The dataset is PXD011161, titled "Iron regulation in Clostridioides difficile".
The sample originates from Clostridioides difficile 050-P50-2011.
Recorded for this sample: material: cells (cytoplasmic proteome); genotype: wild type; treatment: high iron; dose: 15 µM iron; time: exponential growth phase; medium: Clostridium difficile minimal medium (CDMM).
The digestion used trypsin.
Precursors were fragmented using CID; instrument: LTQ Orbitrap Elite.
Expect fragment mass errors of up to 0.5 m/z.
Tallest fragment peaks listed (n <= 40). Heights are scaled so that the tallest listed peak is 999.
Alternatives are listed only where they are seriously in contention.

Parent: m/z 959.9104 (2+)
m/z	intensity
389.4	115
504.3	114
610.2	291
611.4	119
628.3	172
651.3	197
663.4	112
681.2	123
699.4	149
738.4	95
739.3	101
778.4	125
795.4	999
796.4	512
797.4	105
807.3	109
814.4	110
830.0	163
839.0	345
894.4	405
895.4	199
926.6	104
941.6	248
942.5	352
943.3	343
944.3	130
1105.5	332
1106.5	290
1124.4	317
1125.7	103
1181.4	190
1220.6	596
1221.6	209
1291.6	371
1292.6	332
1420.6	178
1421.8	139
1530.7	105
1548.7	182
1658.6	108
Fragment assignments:
* 504.3 = y5
* 651.3 = y6
* 738.4 = y7
* 795.4 = y8
* 1105.5 = y10
* 1220.6 = y11
* 1291.6 = y12
* 1420.6 = y13
* 1548.7 = y14
* 839.0 = y15^2
* 628.3 = b5
* 699.4 = b6
* 814.4 = b7
* 1124.4 = b9
* 1530.7 = b13
* 1658.6 = b15
* 778.4 = y8-NH3
* 610.2 = b5-H2O
* 681.2 = b6-H2O
* 389.4 = y4 or y8-H2O^2
* 796.4 = y8 M+1
* 1106.5 = y10 M+1
* 1221.6 = y11 M+1
* 1292.6 = y12 M+1
Top candidate: ELQQEADFYGSM[Oxidation]DGANK, almost certain
Chemical formula: C80H119N21O32S
Calculated mass: 1917.8051 Da
Error: +0.6 ppm
Explained intensity: 69%
Protein match: Flagellar biosynthesis protein FlhA (flhA, A0AB74QEE4)
Precursor neutral mass: 1917.806 Da
Stretches of unproven order: E1-L2, F8-Y9, G14-A15, N16-K17